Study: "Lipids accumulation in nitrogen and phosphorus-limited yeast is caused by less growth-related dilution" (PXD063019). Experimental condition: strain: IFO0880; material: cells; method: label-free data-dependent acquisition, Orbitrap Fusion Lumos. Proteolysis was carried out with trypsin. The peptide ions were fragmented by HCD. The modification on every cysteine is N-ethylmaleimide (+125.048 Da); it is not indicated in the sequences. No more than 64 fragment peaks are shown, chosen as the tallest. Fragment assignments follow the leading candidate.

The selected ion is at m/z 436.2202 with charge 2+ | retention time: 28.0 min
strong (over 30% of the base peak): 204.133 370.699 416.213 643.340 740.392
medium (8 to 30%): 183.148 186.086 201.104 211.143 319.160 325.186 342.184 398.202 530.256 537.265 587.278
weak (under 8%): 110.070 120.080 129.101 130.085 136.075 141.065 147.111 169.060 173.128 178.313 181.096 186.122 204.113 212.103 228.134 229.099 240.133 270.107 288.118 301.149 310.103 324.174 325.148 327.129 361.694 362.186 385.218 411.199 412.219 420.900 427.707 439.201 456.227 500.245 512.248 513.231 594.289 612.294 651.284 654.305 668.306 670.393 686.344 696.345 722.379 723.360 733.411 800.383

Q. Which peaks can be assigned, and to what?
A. [(129.101, "y1-H2O"), (130.085, "y1-NH3"), (147.111, "y1"), (183.148, "PL-CO internal"), (186.122, "y2-H2O"), (201.104, "a2"), (204.133, "y2"), (211.143, "PL internal"), (212.103, "NP internal"), (228.134, "LN internal"), (229.099, "b2"), (270.107, "PN(deam)G internal"), (301.149, "y3-H2O"), (319.160, "y3"), (324.174, "b3-H2O"), (325.186, "PLN internal"), (327.129, "NPN(deam) internal"), (342.184, "b3"), (362.186, "y7-NH3²⁺"), (370.699, "y7²⁺"), (398.202, "y4-H2O"), (416.213, "y4"), (427.707, "precursor-NH3²⁺"), (439.201, "b4-NH3"), (456.227, "b4"), (513.231, "y5-NH3"), (530.256, "y5"), (537.265, "PLNPN(deam) internal"), (594.289, "PLNPN(deam)G internal"), (643.340, "y6"), (651.284, "b6-NH3"), (668.306, "b6"), (723.360, "y7-NH3"), (740.392, "y7")]

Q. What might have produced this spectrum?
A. MPLNPN(deam)GK, probability 0.99

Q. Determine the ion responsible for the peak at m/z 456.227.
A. m/z 456.227 is due to b4, that is, the first 4 residues (MPLN), charge 1+.

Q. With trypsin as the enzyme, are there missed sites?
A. There are none.

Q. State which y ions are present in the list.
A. y1, y2, y3, y4, y5, y6 and y7.